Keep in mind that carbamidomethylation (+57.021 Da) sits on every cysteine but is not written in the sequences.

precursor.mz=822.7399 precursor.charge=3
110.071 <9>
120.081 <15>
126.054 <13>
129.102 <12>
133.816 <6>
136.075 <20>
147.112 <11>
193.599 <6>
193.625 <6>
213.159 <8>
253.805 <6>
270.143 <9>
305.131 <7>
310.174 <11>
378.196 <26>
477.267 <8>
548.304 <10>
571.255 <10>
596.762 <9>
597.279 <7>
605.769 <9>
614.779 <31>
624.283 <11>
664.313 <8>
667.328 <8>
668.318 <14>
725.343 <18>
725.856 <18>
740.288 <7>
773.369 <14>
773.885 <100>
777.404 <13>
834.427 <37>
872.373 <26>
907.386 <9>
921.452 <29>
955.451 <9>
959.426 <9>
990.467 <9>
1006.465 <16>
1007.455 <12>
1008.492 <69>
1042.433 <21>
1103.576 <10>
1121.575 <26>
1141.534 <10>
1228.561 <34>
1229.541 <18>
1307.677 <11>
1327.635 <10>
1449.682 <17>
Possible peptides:
- YEHDDIVSTVSVLSSGTQAVSGSK - 99%
Molecular formula: C104H168N28O41
Calculated mass: 2465.1922 Da
Precursor error: +2.3 ppm
Explained intensity: 54%
Source protein: Methylosome protein WDR77 (WDR77, Q9BQA1)
Position in protein: 122-145
Protein's organism: Homo sapiens
Measured neutral mass: 2465.198 Da
Stretches of unproven order: Y1-V7, S8-V10, S11-V12, T17-Q18, S21-S23
Identified fragments:
y_1 +K	147.112
y_4 +SGS	378.196
y_5 +V	477.267
y_6 +A	548.304
y_8 +TQ	777.404
y_9 +G	834.427
y_10 +S	921.452
y_11 +S	1008.492
y_12 +L	1121.575
y_14 +SV	1307.677
b_7	872.373
b_14(2+)	773.369
y_1-H2O	129.102
y_11-H2O	990.467
y_12-H2O	1103.576
b_9-H2O	1042.433
b_10-H2O(2+)	571.255
b_11-H2O	1228.561
b_11-H2O(2+)	614.779
b_12-H2O(2+)	664.313
internal IV	213.159
imm(H)	110.071
imm(Y)	136.075

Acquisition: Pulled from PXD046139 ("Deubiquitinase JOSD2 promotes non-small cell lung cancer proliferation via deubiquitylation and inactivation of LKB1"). Sample from Homo sapiens. Conditions of this sample: material: cell lysate affinity pull-down. Proteins were cut into peptides with trypsin. The measurements used Q Exactive Plus as the mass spectrometer and HCD for fragmentation.